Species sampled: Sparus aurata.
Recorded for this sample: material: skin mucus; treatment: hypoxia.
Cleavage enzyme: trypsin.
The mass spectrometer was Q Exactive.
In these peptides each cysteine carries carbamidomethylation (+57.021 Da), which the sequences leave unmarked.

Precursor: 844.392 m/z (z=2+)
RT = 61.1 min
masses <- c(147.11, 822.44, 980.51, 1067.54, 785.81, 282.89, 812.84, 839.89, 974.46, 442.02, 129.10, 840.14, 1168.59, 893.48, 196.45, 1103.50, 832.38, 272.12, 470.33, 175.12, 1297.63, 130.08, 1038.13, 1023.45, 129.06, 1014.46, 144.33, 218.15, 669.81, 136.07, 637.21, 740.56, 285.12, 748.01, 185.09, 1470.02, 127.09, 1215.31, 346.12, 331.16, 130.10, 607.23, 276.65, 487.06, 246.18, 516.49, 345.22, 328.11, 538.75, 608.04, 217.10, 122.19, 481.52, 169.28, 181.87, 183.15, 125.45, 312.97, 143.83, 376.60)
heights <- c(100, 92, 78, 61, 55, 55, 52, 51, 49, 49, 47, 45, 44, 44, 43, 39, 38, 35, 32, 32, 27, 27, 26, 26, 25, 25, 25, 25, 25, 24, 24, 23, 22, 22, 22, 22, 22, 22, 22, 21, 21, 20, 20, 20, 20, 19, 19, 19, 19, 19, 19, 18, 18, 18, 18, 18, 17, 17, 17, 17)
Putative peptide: SSSEETSSAGSSFVGLR, probability 99%
Elemental formula: C68H110N20O30
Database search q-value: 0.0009
Protein: TP53-binding protein 1 (TP53BP1, A0A671WCW3)
Protein's organism: Sparus aurata
Precursor neutral mass: 1686.769 Da
Stretches of unproven order: S1-E4, G10-V14, G15-L16
Peak identities: y1 at 175.12, int SEE-H2O at 328.11, y3 at 345.22, int SEE at 346.12, y8 at 822.44, y9 at 893.48, y10 at 980.51, y11 at 1067.54, y12 at 1168.59, y13 at 1297.63